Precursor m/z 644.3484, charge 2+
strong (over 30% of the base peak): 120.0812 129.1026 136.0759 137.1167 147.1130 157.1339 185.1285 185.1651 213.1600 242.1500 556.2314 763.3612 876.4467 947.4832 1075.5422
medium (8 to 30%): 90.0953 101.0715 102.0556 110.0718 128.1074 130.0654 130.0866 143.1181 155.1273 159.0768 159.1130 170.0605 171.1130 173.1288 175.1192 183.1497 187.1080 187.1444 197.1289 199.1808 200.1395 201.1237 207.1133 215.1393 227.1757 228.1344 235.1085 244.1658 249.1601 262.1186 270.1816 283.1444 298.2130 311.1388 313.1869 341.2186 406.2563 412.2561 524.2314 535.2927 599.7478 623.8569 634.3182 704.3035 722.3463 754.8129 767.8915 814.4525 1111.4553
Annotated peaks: 102.0556: imm. E, 120.0812: imm. F, 185.1285: y1, 185.1651: a2, 213.1600: b2, 242.1500: y2, 270.1816: b3, 313.1869: y3, 341.2186: b4, 412.2561: b5, 634.3182: y6, 763.3612: y7, 876.4467: y8, 947.4832: y9, 1075.5422: y11
Rank 1: VLGAALESFSAGR[Label:13C(6)15N(4)] - 0.90
Calculated monoisotopic mass: 1286.6858 Da | Precursor mass error: -2.8 ppm | Explained intensity: 39% | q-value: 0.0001 | Precursor neutral mass: 1286.682 Da

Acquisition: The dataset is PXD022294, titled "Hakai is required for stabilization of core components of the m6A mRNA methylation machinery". Organism of origin: Drosophila melanogaster. Sample conditions: strain: S2R+; material: cells; silac mix: Hakai knockdown (heavy) vs lacZ control knockdown (light), forward. Enzyme used for proteolysis: trypsin. The measurements used Q Exactive Plus as the mass spectrometer and HCD for fragmentation.